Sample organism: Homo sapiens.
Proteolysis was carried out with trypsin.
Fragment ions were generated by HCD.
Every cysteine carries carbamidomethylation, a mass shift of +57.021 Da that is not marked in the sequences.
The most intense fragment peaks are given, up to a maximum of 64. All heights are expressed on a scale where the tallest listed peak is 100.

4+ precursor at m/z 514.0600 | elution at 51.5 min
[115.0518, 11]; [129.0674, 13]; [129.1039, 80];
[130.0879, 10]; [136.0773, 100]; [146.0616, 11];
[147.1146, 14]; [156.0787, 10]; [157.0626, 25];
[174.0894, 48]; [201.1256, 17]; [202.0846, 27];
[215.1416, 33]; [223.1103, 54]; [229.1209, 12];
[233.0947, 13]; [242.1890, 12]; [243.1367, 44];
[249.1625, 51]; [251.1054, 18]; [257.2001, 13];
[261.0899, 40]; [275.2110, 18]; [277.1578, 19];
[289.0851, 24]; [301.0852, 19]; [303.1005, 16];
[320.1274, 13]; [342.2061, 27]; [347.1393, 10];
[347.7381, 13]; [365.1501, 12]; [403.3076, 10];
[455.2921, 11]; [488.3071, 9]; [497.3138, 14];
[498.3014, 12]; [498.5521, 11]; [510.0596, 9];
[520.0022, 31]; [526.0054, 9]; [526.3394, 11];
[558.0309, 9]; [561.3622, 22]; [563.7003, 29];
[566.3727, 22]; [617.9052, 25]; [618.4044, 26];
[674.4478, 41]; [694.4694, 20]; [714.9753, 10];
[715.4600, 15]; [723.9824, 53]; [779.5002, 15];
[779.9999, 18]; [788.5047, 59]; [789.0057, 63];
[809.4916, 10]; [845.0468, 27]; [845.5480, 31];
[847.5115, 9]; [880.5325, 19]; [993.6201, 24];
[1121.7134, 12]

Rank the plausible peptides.
NSYLEVLLKLADKYKKK
Assignment confidence: 99%

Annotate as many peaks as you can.
147.1146 y1 | 275.2110 y2 | 403.3076 y3 | 566.3727 y4 | 694.4694 y5 | 347.7381 y5²⁺ | 809.4916 y6 | 880.5325 y7 | 993.6201 y8 | 497.3138 y8²⁺ | 1121.7134 y9 | 561.3622 y9²⁺ | 617.9052 y10²⁺ | 674.4478 y11²⁺ | 723.9824 y12²⁺ | 788.5047 y13²⁺ | 526.0054 y13³⁺ | 845.0468 y14²⁺ | 563.7003 y14³⁺ | 202.0846 b2 | 365.1501 b3 | 129.1039 y1-H2O | 130.0879 y1-NH3 | 257.2001 y2-H2O | 488.3071 y8-H2O²⁺ | 714.9753 y12-H2O²⁺ | 779.5002 y13-H2O²⁺ | 347.1393 b3-H2O | 174.0894 a2 | 201.1256 internal-EV-CO | 215.1416 internal-LE-CO | 223.1103 internal-SY-CO | 229.1209 internal-EV | 233.0947 internal-SY-H2O | 242.1890 internal-LK | 243.1367 internal-LE | 249.1625 internal-YL-CO | 251.1054 internal-SY | 277.1578 internal-YL | 342.2061 internal-LEV | 455.2921 internal-LEVL | 136.0773 immonium Y | 526.3394 y13³⁺ iso1 | 618.4044 y10²⁺ iso1 | 779.9999 y13-H2O²⁺ iso1 | 789.0057 y13²⁺ iso1 | 845.5480 y14²⁺ iso1

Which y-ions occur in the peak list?
y1, y2, y3, y4, y5, y6, y7, y8, y9, y10, y11, y12, y13 and y14.

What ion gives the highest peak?
Ion immonium Y is the peak at m/z 136.0773: the immonium ion of tyrosine.